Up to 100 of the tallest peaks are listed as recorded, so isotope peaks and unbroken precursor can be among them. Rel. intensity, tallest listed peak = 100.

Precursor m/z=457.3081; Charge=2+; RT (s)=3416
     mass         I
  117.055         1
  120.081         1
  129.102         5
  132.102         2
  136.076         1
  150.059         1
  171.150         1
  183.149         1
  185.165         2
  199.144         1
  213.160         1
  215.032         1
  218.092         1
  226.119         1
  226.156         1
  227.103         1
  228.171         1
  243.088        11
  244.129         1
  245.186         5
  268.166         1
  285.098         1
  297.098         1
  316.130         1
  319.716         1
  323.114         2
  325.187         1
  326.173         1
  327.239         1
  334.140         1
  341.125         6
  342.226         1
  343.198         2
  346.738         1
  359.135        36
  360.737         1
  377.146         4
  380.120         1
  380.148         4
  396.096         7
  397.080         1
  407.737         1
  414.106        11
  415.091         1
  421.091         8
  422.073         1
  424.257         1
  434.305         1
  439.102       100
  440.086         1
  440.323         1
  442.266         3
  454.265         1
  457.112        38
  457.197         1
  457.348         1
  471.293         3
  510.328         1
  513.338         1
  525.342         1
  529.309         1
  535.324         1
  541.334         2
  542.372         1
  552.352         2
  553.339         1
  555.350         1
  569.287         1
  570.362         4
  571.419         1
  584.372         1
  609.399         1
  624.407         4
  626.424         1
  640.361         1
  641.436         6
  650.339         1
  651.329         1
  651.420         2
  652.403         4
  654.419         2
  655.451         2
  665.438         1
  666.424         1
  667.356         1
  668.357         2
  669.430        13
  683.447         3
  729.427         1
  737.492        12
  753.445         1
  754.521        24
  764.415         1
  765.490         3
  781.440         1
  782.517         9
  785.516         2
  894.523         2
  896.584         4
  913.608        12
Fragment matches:
132.10 y1 +I
245.19 y2 +L
785.52 y8
471.29 b5
570.36 b6 +V
669.43 b7 +V
782.52 b8 +L
654.42 y7-H2O
454.27 b5-NH3
552.35 b6-H2O
553.34 b6-NH3
651.42 b7-H2O
652.40 b7-NH3
765.49 b8-NH3
641.44 a7
754.52 a8
913.61 prec
Peptide matches:
1) KLSAAVVLI (more likely than not)
2) KDVKVVIL (less likely)
Precursor neutral mass: 912.602 Da

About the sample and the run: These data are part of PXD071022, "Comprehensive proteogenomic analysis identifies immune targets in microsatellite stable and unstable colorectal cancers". The material is from Homo sapiens. Recorded for this sample: material: primary tumor tissue (large intestine); clinical group: colorectal adenocarcinoma; extract: HLA class I peptides (W6/32 immunoprecipitation). The peptides went into the measurement without being digested by a protease. MS instrument: Orbitrap Ascend.